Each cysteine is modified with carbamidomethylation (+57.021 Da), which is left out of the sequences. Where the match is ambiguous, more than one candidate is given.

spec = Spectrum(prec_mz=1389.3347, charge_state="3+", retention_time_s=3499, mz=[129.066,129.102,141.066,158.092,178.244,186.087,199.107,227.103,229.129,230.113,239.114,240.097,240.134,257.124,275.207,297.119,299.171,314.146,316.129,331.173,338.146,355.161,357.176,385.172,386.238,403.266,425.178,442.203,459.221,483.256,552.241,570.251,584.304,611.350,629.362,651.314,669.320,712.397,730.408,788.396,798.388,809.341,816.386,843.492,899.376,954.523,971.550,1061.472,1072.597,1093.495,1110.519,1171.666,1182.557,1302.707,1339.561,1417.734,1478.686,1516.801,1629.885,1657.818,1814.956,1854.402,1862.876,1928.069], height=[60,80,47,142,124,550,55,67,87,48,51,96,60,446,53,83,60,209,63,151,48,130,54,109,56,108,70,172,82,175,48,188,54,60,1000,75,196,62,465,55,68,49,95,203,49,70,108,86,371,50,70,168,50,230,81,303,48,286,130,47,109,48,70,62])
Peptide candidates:
1. NAAGQPTGEGQVFMNYDNTNELGQIVDMVTQLTPEQKK [secure]
Mods: none
Calculated monoisotopic mass: 4164.9732 Da
Error: +2.2 ppm
Matched intensity: 81%
Bond coverage: 18 of 37
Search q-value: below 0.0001
Protein: Biopolymer transporter ExbD (CTM46_04295, A0A2D3LJF0)
Precursor neutral mass: 4164.982 Da
Annotated peaks: 275.207 = y2 | 403.266 = y3 | 629.362 = y5 | 730.408 = y6 | 843.492 = y7 | 971.550 = y8 | 1072.597 = y9 | 1171.666 = y10 | 1302.707 = y11 | 1417.734 = y12 | 1516.801 = y13 | 1629.885 = y14 | 1814.956 = y16 | 1862.876 = y33^2 | 186.087 = b2 | 257.124 = b3 | 314.146 = b4 | 442.203 = b5 | 1110.519 = b12 | 129.102 = y1-H2O | 386.238 = y3-NH3 | 611.350 = y5-H2O | 712.397 = y6-H2O | 954.523 = y8-NH3 | 239.114 = b3-H2O | 240.097 = b3-NH3 | 297.119 = b4-NH3 | 425.178 = b5-NH3 | 809.341 = b9-NH3 | 1093.495 = b12-NH3 | 158.092 = a2 | 229.129 = a3 | 129.066 = int(AG) | 199.107 = int(PT) | 227.103 = int(PE) | 230.113 = int(TQ) | 299.171 = int(LGQ) | 355.161 = int(PEQ) | 357.176 = int(NEL) | 385.172 = int(PTGE) | 483.256 = int(PEQK) | 570.251 = int(PTGEGQ)

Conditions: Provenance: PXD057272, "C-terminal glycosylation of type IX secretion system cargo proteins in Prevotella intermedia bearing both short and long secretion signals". Organism: Prevotella intermedia ATCC 25611 = DSM 20706. Sample conditions: strain: ATCC 25611; medium: brain-heart infusion and tryptic soy broth with hemin, vitamin K and cysteine; time: 24 h growth. The enzyme used for digestion was trypsin. The instrument in this experiment was Orbitrap Fusion Lumos.